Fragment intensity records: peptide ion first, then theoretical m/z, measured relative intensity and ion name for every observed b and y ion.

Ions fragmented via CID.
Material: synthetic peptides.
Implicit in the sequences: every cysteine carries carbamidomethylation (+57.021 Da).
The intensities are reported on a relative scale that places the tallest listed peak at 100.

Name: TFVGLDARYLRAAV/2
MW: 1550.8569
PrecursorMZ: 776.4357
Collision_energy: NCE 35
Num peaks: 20
249.123 3 b2
348.192 2 b3
416.262 6 y4
460.277 100 y8(2+)
517.791 3 y9(2+)
518.297 4 b5
529.346 5 y5
574.333 2 y10(2+)
602.844 3 y11(2+)
633.324 2 b6
652.378 6 y12(2+)
692.409 15 y6
704.361 1 b7
717.896 4 b13(2+)
725.912 1 y13(2+)
860.462 5 b8
919.547 7 y8
1023.526 2 b9
1034.574 3 y9
1136.610 4 b10

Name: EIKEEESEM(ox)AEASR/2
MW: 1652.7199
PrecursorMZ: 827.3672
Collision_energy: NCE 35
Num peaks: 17
262.151 6 y2
333.188 31 y3
462.231 12 y4
500.271 12 b4
533.268 12 y5
629.314 12 b5
680.303 25 y6
706.304 75 y12(2+)
740.311 12 b13(2+)
758.357 25 b6
762.846 69 y13(2+)
809.346 100 y7
896.378 69 y8
1025.420 62 y9
1154.463 75 y10
1283.506 62 y11
1321.546 12 b11

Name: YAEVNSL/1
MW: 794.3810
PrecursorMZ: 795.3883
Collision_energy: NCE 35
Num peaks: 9
235.108 9 b2
333.177 10 y3
364.150 38 b3
432.245 14 y4
463.219 65 b4
561.288 19 y5
577.262 59 b5
632.325 1 y6
664.294 100 b6

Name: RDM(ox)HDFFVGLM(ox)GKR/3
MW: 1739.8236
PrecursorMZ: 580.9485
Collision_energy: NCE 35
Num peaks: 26
272.135 10 b2
336.132 38 b5(2+)
339.192 14 y6(2+)
360.235 10 y3
388.726 19 y7(2+)
409.666 57 b6(2+)
462.260 10 y8(2+)
483.200 100 b7(2+)
507.271 14 y4
532.735 48 b8(2+)
535.794 19 y9(2+)
556.230 10 b4
561.245 52 b9(2+)
617.787 10 b10(2+)
620.355 14 y5
671.257 24 b5
677.376 90 y6
691.305 10 b11(2+)
735.355 14 y12(2+)
776.445 38 y7
783.863 14 b13(2+)
792.869 5 y13(2+)
818.325 14 b6
923.513 14 y8
965.393 14 b7
1064.462 5 b8

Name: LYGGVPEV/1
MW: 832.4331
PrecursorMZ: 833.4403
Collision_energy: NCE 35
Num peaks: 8
344.182 100 y3
391.198 2 b4
443.250 2 y4
490.266 48 b5
557.293 5 y6
587.319 3 b6
716.361 18 b7
720.356 1 y7

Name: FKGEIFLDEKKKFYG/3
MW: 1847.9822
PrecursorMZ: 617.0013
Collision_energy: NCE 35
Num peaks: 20
231.621 2 b4(2+)
276.171 4 b2
386.171 3 y3
450.253 6 y7(2+)
507.766 1 y8(2+)
514.266 2 y4
564.308 2 y9(2+)
575.319 1 b5
637.843 3 y10(2+)
642.361 2 y5
668.369 2 b11(2+)
694.385 6 y11(2+)
732.417 3 b12(2+)
758.906 3 y12(2+)
770.456 2 y6
787.417 100 y13(2+)
805.951 1 b13(2+)
851.464 6 y14(2+)
950.498 4 b8
1014.525 1 y8

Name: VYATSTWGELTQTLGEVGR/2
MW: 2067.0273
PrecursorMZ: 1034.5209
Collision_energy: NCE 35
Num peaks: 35
331.209 15 y3
435.224 4 b4
460.251 10 y4
517.273 54 y5
623.304 3 b6
630.357 28 y6
723.373 2 y13(2+)
731.405 55 y7
773.897 16 y14(2+)
809.383 8 b7
817.413 2 y15(2+)
859.463 43 y8
866.404 3 b8
867.936 7 y16(2+)
903.455 12 y17(2+)
960.511 69 y9
984.987 1 y18(2+)
995.447 16 b9
1073.595 44 y10
1108.531 15 b10
1202.638 22 y11
1209.579 9 b11
1259.659 100 y12
1337.637 22 b12
1438.685 10 b13
1445.738 51 y13
1546.786 21 y14
1551.769 12 b14
1608.790 8 b15
1633.818 12 y15
1734.866 3 y16
1737.833 16 b16
1805.903 2 y17
1836.901 24 b17
1893.923 5 b18

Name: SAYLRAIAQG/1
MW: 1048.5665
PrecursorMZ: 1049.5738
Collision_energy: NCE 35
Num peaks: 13
322.140 7 b3
388.219 1 y4
435.224 6 b4
459.256 2 y5
591.325 59 b5
615.357 11 y6
662.362 18 b6
728.441 16 y7
775.446 20 b7
846.483 32 b8
891.505 15 y8
962.542 7 y9
974.542 100 b9

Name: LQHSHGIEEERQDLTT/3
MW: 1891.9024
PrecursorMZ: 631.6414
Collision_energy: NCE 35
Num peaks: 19
221.113 4 y2
242.150 2 b2
334.197 9 y3
379.209 1 b3
387.206 2 b7(2+)
451.728 3 b8(2+)
516.249 3 b9(2+)
577.283 12 y5
580.770 4 b10(2+)
658.821 2 b11(2+)
722.850 4 b12(2+)
757.858 5 y13(2+)
773.405 1 b7
780.363 19 b13(2+)
826.387 10 y14(2+)
836.906 100 b14(2+)
887.429 82 b15(2+)
890.416 2 y15(2+)
991.469 1 y8

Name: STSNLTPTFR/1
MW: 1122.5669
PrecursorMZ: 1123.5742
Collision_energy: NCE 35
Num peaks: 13
322.187 5 y2
423.235 1 y3
503.246 100 b5
520.288 46 y4
604.294 25 b6
621.336 17 y5
701.346 2 b7
734.420 19 y6
802.394 2 b8
848.462 13 y7
935.495 20 y8
949.463 4 b9
1036.542 7 y9

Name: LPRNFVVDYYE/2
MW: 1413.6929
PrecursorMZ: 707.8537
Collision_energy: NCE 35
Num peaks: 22
311.124 51 y2
367.245 2 b3
413.750 3 b7(2+)
471.264 9 b8(2+)
474.187 18 y3
481.288 3 b4
552.795 40 b9(2+)
589.214 21 y4
602.785 5 y9(2+)
628.357 17 b5
634.327 48 b10(2+)
651.312 17 y10(2+)
688.282 19 y5
727.425 41 b6
787.351 4 y6
826.493 85 b7
934.419 8 y7
941.520 59 b8
1048.462 1 y8
1104.584 100 b9
1204.563 1 y9
1267.647 11 b10

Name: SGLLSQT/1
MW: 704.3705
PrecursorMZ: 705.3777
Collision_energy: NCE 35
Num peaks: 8
248.124 5 y2
258.145 6 b3
335.156 16 y3
371.229 14 b4
448.240 8 y4
458.261 22 b5
561.324 4 y5
586.320 100 b6

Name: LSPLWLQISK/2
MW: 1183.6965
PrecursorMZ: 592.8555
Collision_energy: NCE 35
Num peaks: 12
201.123 2 b2
347.229 1 y3
411.260 1 b4
475.287 3 y4
492.797 100 y8(2+)
536.313 3 y9(2+)
710.424 2 b6
774.451 5 y6
838.482 1 b7
951.566 1 b8
984.588 10 y8
1038.598 1 b9